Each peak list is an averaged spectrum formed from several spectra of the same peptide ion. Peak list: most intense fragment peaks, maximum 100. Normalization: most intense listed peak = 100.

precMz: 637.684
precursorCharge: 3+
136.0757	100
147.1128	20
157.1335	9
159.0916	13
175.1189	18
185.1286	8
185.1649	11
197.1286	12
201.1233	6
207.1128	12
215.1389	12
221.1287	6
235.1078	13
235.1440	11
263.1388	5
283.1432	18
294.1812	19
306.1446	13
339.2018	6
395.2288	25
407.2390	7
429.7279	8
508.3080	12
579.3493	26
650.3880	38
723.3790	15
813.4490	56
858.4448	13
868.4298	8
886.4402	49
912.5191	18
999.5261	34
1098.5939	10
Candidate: GVLHTTGGYLVYAALTFK
Assignment confidence: 0.99
Formula: C91H139N21O24
Calculated mass: 1910.0302 Da
Cleavages seen: 10 of 17
From protein: Acetyl-coenzyme A synthetase (acs, P27550)
Protein positions: 273-290
Protein's organism: Escherichia coli
Ion assignments: 136.0757 is imm. Y, 147.1128 is y1, 157.1335 is internal AL-28, 185.1286 is internal AL, 197.1286 is internal LT-18, 207.1128 is internal YA-28, 215.1389 is internal LT, 235.1078 is internal YA, 235.1440 is internal VY-28, 263.1388 is internal VY, 294.1812 is y2, 306.1446 is internal YAA, 395.2288 is y3, 407.2390 is b4, 579.3493 is y5, 650.3880 is y6, 723.3790 is b8, 813.4490 is y7, 858.4448 is a9, 868.4298 is b9-18, 886.4402 is b9, 912.5191 is y8, 999.5261 is b10, 1098.5939 is b11

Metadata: Sample origin: Escherichia coli. The peptide ions were fragmented by HCD.